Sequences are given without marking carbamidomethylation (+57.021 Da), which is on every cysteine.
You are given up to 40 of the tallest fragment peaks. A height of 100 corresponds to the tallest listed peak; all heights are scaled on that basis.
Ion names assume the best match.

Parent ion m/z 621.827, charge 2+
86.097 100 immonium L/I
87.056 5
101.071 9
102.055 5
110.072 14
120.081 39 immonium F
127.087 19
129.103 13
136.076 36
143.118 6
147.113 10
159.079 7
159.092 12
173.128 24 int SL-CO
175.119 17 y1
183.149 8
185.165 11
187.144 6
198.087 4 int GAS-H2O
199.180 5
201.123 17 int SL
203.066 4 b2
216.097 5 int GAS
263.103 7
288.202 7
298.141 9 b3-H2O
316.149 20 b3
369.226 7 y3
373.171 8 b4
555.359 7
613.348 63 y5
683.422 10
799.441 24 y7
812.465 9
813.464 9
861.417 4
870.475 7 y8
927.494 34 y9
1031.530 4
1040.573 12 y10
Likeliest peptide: DSLGASVPFPPR
ID confidence: almost certain
Next best: n/a
PTMs: none; Chemical formula: C56H87N15O17; Neutral mass: 1241.639 Da; Order not fixed by the main ion series: D1-S2, S6-V7, P8-F9

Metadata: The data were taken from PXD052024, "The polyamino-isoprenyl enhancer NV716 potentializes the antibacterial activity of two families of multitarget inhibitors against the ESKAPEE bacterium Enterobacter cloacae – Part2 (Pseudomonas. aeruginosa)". Biological source: Pseudomonas aeruginosa BWHPSA046. Experimental condition: strain: PAO1; material: total cell lysate; extract: streptavidin enrichment of desthiobiotin-clicked proteins. The proteins had been digested by trypsin. MS used: Q Exactive Plus. Processing: isotope clusters collapsed and converted to charge 1; other peaks left as measured.